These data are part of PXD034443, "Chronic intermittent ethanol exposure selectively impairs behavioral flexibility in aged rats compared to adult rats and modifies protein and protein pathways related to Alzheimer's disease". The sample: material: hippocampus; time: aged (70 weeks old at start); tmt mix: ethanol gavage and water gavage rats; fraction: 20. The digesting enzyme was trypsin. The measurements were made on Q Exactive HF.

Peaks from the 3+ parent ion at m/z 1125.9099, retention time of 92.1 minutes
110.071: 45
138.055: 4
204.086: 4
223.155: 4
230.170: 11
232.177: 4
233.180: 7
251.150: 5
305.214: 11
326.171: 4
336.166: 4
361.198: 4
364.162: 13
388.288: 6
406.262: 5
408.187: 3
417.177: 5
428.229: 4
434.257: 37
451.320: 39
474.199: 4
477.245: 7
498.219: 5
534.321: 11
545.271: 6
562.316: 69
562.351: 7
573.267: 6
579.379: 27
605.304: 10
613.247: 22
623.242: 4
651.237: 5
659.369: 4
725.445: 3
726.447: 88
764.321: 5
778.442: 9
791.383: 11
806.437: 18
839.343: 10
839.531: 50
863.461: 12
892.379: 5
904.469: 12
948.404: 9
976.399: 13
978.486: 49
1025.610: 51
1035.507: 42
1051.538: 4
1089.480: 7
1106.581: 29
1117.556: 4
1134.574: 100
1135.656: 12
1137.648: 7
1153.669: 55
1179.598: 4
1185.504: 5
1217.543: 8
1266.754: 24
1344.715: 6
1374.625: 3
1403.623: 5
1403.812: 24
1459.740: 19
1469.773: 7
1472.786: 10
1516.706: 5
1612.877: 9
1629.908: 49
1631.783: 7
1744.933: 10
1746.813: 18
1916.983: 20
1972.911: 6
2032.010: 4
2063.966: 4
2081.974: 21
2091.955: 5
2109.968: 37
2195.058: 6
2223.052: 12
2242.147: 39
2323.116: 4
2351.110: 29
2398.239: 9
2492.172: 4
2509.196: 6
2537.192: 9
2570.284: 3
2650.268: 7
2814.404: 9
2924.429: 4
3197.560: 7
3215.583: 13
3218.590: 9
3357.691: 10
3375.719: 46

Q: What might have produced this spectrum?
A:
#1 [TMTpro]-EQPFGDGVPLDGDDPEHIQWIFQK[TMTpro] (0.99)

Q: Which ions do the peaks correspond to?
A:
imm H	110.071
HI-CO internal	223.155
HI internal	251.150
intact tag	305.214
PLD internal	326.171
PEH internal	364.162
a1	406.262
PFGD internal	417.177
IQW internal	428.229
b1	434.257
y1	451.320
PFGDG internal	474.199
PEHI internal	477.245
PLDGD internal	498.219
a2	534.321
b2	562.316
y2-NH3	562.351
PFGDGV internal	573.267
y2	579.379
PEHIQ internal	605.304
PLDGDD internal	613.247
b3	659.369
y3	726.447
a4	778.442
PEHIQW internal	791.383
b4	806.437
y4	839.531
b5	863.461
b6	978.486
y5	1025.610
b7	1035.507
a8	1106.581
b8-NH3	1117.556
b8	1134.574
y6	1153.669
y7	1266.754
b10	1344.715
y8	1403.812
b11	1459.740
y10-NH3	1612.877
y10	1629.908
b13	1631.783
y11	1744.933
b14	1746.813
y13	1916.983
b16	1972.911
y14	2032.010
a17	2081.974
b17-H2O	2091.955
b17	2109.968
a18	2195.058
b18	2223.052
y16	2242.147
a19	2323.116
b19	2351.110
y18	2398.239
a20	2509.196
b20	2537.192
y20	2570.284
b21	2650.268
y22	2814.404
p	3375.719

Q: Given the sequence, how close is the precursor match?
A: The error is +0.3 ppm relative to the theoretical m/z of 1125.9096.

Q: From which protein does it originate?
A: NEDD8-activating enzyme E1 catalytic subunit (Uba3, Q99MI7), residues 261 to 284.